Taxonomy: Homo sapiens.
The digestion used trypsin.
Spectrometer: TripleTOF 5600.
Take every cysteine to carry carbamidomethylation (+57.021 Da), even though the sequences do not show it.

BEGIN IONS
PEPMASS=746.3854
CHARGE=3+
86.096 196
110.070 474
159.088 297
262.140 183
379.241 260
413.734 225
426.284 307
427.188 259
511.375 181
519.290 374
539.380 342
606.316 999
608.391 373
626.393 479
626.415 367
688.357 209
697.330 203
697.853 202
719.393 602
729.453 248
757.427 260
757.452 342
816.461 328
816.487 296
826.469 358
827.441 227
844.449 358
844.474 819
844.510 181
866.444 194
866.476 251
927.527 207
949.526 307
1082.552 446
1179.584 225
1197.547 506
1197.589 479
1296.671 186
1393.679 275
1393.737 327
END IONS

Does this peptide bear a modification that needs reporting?
No.

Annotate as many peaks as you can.
86.096 immonium L/I | 262.140 y2 | 413.734 b8-H2O++ | 426.284 b4 | 606.316 y6 | 608.391 b6-H2O | 626.393 b6 | 719.393 y7 | 757.427 b7 | 826.469 b8-H2O | 827.441 b8-NH3 | 844.474 b8 | 866.476 y8 | 1082.552 y10 | 1197.547 y11 | 1393.679 y13

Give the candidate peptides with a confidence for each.
RVVALSMSPVDDTFISGSLDK, probability 99%

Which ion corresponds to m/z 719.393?
The ion at m/z 719.393 is y7, corresponding to the last 7 residues (ISGSLDK), charge 1+.